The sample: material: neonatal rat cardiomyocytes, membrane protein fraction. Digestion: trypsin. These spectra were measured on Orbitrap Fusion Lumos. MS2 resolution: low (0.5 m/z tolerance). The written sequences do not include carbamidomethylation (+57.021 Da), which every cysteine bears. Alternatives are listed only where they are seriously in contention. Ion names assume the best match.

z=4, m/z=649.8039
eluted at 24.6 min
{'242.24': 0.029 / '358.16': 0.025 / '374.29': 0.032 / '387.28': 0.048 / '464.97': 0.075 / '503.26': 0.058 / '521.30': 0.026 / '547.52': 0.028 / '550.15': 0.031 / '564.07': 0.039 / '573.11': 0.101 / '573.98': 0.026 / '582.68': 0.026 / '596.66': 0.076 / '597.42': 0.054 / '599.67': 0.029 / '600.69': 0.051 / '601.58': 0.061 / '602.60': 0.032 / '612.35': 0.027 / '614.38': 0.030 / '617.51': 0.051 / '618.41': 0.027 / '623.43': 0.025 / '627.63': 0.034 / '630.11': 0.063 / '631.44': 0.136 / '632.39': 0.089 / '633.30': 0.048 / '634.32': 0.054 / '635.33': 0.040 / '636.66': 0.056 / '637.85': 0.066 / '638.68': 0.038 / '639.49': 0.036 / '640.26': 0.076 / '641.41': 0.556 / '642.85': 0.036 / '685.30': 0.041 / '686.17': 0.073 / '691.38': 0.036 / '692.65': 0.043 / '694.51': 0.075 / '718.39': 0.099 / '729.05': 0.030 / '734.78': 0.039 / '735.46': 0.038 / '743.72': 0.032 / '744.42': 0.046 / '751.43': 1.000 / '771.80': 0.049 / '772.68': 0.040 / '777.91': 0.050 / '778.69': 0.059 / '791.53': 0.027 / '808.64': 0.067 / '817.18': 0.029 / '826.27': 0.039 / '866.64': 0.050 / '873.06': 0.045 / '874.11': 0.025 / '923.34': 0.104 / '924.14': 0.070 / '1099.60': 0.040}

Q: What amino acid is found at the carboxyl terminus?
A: Lysine (K)

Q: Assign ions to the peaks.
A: y10++ at 573.11 | b5-H2O at 634.32 | y12++ at 694.51 | b6 at 751.43 | y7 at 791.53 | y15++ at 873.06 | y16++ at 923.34

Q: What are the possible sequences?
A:
* QHEEKVTEEVQDTDHQVWSGSK [confident]

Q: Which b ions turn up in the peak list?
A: b6.